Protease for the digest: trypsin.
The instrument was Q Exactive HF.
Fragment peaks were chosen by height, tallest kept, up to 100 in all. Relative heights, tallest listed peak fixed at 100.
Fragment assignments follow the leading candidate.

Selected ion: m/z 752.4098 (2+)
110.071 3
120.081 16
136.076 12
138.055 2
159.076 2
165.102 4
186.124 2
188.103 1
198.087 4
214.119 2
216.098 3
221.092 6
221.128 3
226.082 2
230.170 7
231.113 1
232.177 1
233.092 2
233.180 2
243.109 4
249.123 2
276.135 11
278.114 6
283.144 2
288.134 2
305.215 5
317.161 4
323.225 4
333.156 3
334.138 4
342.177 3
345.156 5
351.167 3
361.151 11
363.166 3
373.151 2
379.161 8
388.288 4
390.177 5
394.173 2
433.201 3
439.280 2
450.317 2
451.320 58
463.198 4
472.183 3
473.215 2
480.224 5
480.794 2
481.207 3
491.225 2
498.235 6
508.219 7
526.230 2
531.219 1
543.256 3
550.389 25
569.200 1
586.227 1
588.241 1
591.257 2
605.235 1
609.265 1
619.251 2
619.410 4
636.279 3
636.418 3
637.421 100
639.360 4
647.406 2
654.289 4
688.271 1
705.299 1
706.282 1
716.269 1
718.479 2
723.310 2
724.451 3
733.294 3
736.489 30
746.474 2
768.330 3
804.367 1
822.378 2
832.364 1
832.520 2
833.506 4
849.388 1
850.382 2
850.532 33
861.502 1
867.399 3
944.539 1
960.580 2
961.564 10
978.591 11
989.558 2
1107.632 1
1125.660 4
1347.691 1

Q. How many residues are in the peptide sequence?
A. A total of 11 residues.

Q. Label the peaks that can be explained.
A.
- imm(F), 120.081
- imm(Y), 136.076
- int(GT), 159.076
- int(NV-CO), 186.124
- int(GGT-H2O), 198.087
- int(NV), 214.119
- int(GGT), 216.098
- b2+, 221.092
- int(TF-CO), 221.128
- int(TF-H2O), 231.113
- int(QN), 243.109
- int(TF), 249.123
- int(FQ), 276.135
- b3+, 278.114
- tag ion, 305.215
- int(QNV), 342.177
- a4+, 351.167
- b4-H2O+, 361.151
- int(GGTF), 363.166
- b4+, 379.161
- int(FQN), 390.177
- y1+, 451.320
- y6-H2O++, 480.794
- int(TFQN), 491.225
- a5+, 498.235
- b5-H2O+, 508.219
- b5+, 526.230
- y2+, 550.389
- y3-H2O+, 619.410
- b6-H2O+, 636.279
- y3+, 637.421
- b6+, 654.289
- y4-H2O+, 718.479
- y4+, 736.489
- b7+, 768.330
- y5-H2O+, 832.520
- y5-NH3+, 833.506
- b8-H2O+, 849.388
- b8-NH3+, 850.382
- y5+, 850.532
- b8+, 867.399
- y6-H2O+, 960.580
- y6-NH3+, 961.564
- y6+, 978.591
- y7+, 1125.660

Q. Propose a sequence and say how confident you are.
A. {"YGGTFQNVSVK(tmtpro)": "99%"}

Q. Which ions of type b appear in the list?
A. b2, b3, b4, b5, b6, b7 and b8.

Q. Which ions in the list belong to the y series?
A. y1, y2, y3, y4, y5, y6 and y7.

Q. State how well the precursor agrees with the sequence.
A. Theoretical m/z 752.4100; mass error -0.2 ppm.

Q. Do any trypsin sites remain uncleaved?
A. It has none.